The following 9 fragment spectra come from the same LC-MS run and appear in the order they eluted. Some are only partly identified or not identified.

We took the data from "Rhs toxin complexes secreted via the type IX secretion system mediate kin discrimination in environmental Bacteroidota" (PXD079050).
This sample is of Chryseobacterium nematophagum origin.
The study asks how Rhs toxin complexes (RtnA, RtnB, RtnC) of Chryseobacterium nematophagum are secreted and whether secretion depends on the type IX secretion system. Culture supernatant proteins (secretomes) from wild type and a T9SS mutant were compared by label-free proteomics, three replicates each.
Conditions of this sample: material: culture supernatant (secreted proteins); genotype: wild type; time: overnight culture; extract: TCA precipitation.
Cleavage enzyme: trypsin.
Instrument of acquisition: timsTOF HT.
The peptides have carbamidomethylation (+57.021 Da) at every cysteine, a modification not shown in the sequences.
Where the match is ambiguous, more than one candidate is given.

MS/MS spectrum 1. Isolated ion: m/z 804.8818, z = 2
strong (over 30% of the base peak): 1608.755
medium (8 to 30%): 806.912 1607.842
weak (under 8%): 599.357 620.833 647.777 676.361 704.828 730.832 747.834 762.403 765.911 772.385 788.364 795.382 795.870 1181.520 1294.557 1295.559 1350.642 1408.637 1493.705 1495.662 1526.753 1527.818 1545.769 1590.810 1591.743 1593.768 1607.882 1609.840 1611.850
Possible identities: {"ISLNCEESASNKQ(+0.98)K": "50%", "ISLNCEESASN(+0.98)KQK": "25%"}
Same sequence; the site is what is uncertain.
Assignments for the leading candidate:
676.361,y6
1181.520,y10
1295.559,y11
1408.637,y12
704.828,y12(2+)
1495.662,y13
795.870,parent-H2O(2+)
1608.755,parent

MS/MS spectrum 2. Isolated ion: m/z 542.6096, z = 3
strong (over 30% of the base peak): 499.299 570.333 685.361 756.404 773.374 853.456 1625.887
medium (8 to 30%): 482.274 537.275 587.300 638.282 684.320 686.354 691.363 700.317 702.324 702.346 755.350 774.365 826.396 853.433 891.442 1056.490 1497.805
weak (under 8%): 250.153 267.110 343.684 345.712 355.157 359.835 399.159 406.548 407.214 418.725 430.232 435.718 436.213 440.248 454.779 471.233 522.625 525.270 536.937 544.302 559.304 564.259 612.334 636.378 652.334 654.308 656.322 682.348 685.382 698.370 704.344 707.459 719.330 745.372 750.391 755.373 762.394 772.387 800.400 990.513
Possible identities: {"TEKVEN(+0.98)APADAPNIR": "99%"}
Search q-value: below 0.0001
Order not fixed by the main ion series: T1-E2, K3-E5, P12-R15
Assignments:
499.299,y4
250.153,y4(2+)
570.333,y5
685.361,y6
756.404,y7
853.456,y8
698.370,y13(2+)
587.300,b5
702.324,b6
773.374,b7
435.718,b8(2+)
471.233,b9(2+)
1056.490,b10
564.259,b11(2+)
482.274,y4-NH3
418.725,y8-NH3(2+)
440.248,b4-H2O
684.320,b6-H2O
755.350,b7-H2O
745.372,a7
536.937,parent-NH3(3+)
537.275,parent-NH3(3+)+i

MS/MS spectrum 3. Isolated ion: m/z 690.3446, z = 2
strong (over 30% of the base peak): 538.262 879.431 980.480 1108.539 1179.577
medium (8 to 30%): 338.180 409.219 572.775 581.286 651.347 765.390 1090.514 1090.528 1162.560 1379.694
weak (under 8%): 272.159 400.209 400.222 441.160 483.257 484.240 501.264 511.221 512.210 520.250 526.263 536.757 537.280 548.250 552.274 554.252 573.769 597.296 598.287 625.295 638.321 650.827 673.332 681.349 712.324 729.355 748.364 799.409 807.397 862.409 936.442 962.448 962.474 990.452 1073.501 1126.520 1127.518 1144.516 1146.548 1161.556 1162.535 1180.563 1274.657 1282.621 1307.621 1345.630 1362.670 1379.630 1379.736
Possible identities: {"SLAQTNNIQ(+0.98)AYR": "99%"}
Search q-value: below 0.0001
Order not fixed by the main ion series: S1-L2, Y11-R12
Assignments:
338.180,y2
409.219,y3
538.262,y4
651.347,y5
765.390,y6
879.431,y7
980.480,y8
1108.539,y9
1179.577,y10
272.159,b3
400.222,b4
501.264,b5
729.355,b7
520.250,y4-H2O
748.364,y6-NH3
862.409,y7-NH3
962.474,y8-H2O
1090.528,y9-H2O
1161.556,y10-H2O
1162.560,y10-NH3
581.286,y10-H2O(2+)
1274.657,y11-H2O
638.321,y11-NH3(2+)
483.257,b5-H2O
484.240,b5-NH3
597.296,b6-H2O
598.287,b6-NH3
712.324,b7-NH3
681.349,parent-H2O(2+)
1379.694,parent

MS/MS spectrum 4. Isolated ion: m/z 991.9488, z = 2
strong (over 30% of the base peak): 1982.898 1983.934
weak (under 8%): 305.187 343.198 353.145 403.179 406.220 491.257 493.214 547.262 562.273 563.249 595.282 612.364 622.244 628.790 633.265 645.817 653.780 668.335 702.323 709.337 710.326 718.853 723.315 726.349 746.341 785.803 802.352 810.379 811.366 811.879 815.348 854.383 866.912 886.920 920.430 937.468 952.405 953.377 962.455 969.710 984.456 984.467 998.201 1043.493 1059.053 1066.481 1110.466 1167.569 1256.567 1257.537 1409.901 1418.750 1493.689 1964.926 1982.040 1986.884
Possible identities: {"SYIQ(+0.98)SFPNQGHTMN(+0.98)ASAK": "30%", "SYIQSFPN(+0.98)QGHTMNASAK isolated at M+1": "10%"}
Assignments for the leading candidate:
305.187,y3
1256.567,y12
628.790,y12(2+)
702.323,y13(2+)
866.912,y16(2+)
1066.481,b9
920.430,b8-H2O
1982.898,parent

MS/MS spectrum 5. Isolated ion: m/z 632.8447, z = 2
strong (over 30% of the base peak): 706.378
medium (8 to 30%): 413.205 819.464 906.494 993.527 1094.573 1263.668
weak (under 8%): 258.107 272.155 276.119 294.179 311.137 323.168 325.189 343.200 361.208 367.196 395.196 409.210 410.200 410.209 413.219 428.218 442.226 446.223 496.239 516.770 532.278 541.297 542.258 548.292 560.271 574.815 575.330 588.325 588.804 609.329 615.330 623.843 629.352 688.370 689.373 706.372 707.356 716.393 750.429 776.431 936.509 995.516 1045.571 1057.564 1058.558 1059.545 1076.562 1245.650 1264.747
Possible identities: {"AVTSSIPLSDFK": "99%"}
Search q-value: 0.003
Order not fixed by the main ion series: A1-V2, F11-K12
Assignments:
294.179,y2
409.210,y3
496.239,y4
609.329,y5
706.378,y6
819.464,y7
906.494,y8
993.527,y9
1094.573,y10
272.155,b3
446.223,b5
688.370,y6-H2O
1076.562,y10-H2O
588.325,y11-H2O(2+)
588.804,y11-NH3(2+)
428.218,b5-H2O
541.297,b6-H2O
623.843,parent-H2O(2+)
258.107,int TSS-H2O
276.119,int TSS
413.205,int PLSD
560.271,int PLSDF

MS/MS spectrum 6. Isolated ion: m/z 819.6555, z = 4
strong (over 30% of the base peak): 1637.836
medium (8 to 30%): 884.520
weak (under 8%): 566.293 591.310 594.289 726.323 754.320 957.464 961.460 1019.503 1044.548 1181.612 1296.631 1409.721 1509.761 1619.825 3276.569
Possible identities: {"KYTISSYNVGADPANGVQIFSTSDGNNVEVK isolated at M+1": "40%", "KYTISSYNVGADPAN(+0.98)GVQIFSTSDGNNVEVK": "20%"}
Deamidation and a 13C precursor both add about 1 Da.
Assignments for the leading candidate:
961.460,y9
1296.631,y12
957.464,b8

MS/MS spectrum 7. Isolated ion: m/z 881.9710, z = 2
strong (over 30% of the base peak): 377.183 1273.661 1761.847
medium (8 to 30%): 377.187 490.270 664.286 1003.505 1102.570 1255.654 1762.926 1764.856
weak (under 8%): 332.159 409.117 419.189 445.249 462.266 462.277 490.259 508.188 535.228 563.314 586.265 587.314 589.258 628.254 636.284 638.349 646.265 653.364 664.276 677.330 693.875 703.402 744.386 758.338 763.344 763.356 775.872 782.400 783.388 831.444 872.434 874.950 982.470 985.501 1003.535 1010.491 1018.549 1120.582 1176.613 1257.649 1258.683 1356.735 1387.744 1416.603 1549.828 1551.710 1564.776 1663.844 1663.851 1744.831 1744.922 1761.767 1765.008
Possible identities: {"VNYLPGTSVQ(+0.98)DTNLLK": "85%"}
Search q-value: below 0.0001
Order not fixed by the main ion series: G6-T7, S8-Q10, D11-K16
Assignments:
703.402,y6
1018.549,y9
1176.613,y11
1273.661,y12
693.875,y13(2+)
1549.828,y14
1663.851,y15
377.183,b3
490.270,b4
587.314,b5
1102.570,y10-NH3
1255.654,y12-H2O
1762.926,parent

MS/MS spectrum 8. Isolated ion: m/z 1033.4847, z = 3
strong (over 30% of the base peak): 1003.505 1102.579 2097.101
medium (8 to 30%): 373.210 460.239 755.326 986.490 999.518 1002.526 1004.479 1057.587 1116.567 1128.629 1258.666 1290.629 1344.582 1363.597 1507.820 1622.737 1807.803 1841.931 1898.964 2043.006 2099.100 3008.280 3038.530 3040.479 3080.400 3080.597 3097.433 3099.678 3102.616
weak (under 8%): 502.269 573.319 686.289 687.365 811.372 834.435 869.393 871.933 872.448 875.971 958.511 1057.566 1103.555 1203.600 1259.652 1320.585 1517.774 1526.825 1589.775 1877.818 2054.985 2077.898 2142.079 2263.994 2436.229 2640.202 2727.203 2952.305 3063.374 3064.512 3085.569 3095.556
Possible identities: {"IADSNANSSAANSSAFIDASSNPAFNLSPEK isolated at M+1": "45%", "IADSNAN(+0.98)SSAANSSAFIDASSNPAFNLSPEK": "15%", "IADSNANSSAAN(+0.98)SSAFIDASSNPAFNLSPEK": "15%", "IADSN(+0.98)ANSSAANSSAFIDASSNPAFNLSPEK": "10%"}
Assignments for the leading candidate:
373.210,y3
460.239,y4
573.319,y5
687.365,y6
834.435,y7
1002.526,y9
1116.567,y10
1203.600,y11
1290.629,y12
1589.775,y15
1807.803,b19
2263.994,b24
755.326,b8-H2O
1877.818,b20-NH3
2077.898,b22-H2O
3097.433,parent

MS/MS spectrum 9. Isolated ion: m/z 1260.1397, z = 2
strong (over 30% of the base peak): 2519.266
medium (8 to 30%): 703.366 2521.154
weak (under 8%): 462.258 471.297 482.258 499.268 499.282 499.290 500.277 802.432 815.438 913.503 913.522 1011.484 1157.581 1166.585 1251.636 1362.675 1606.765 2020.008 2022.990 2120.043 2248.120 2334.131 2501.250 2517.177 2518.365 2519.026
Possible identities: {"AISQVPFAVN(+0.98)EPVNSYVPGSSEVK": "55%", "AISQ(+0.98)VPFAVNEPVNSYVPGSSEVK": "30%"}
Same sequence; the site is what is uncertain.
Assignments for the leading candidate:
462.258,y4
703.366,y7
802.432,y8
1166.585,y11
1362.675,y13
1606.765,y15
2120.043,y20
2248.120,y21
499.290,b5
913.522,b9
1157.581,b11
482.258,b5-NH3
471.297,a5
1251.636,parent-NH3(2+)
2519.266,parent